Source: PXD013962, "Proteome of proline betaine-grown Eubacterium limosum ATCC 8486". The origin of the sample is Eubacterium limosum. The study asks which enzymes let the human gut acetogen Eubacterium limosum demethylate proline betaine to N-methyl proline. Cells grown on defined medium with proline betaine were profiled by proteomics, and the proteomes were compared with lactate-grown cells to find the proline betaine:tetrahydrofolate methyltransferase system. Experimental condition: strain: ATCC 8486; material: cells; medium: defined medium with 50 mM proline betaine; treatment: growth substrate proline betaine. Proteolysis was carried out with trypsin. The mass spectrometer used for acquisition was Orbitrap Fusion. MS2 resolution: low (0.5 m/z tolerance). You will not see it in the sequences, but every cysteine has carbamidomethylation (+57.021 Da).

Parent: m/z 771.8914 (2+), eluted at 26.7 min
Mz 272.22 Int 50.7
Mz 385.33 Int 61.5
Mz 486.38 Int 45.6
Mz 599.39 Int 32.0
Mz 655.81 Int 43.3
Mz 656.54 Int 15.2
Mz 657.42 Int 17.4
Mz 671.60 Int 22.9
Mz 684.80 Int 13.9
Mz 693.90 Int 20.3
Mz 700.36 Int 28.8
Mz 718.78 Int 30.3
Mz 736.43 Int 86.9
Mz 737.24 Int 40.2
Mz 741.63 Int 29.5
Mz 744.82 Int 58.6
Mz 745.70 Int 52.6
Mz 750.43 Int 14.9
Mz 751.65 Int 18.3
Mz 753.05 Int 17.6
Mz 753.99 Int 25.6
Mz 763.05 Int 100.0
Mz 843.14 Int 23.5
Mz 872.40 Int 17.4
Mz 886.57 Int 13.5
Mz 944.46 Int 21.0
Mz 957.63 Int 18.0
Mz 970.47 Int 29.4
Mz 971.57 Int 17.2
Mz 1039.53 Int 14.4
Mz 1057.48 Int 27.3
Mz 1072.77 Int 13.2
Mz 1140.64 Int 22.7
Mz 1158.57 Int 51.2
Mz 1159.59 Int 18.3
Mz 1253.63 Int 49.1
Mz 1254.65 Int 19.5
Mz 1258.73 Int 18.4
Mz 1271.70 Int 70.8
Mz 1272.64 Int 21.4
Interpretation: GVQADDADATLTLPR
Estimated probability: 0.99
Modifications: none
Calculated monoisotopic mass: 1541.7686 Da
Intensity explained: 55%
Neutral mass: 1541.768 Da
Assignments: [(272.22, "y2"), (385.33, "y3"), (486.38, "y4"), (599.39, "y5"), (657.42, "b7"), (693.90, "y13(2+)"), (700.36, "y6"), (763.05, "parent-18(2+)"), (886.57, "y8"), (944.46, "b10"), (957.63, "y9"), (1039.53, "b11-18"), (1057.48, "b11"), (1072.77, "y10"), (1140.64, "b12-18"), (1158.57, "b12"), (1159.59, "b12 M+1"), (1253.63, "b13-18"), (1258.73, "y12"), (1271.70, "b13"), (1272.64, "b13 M+1")]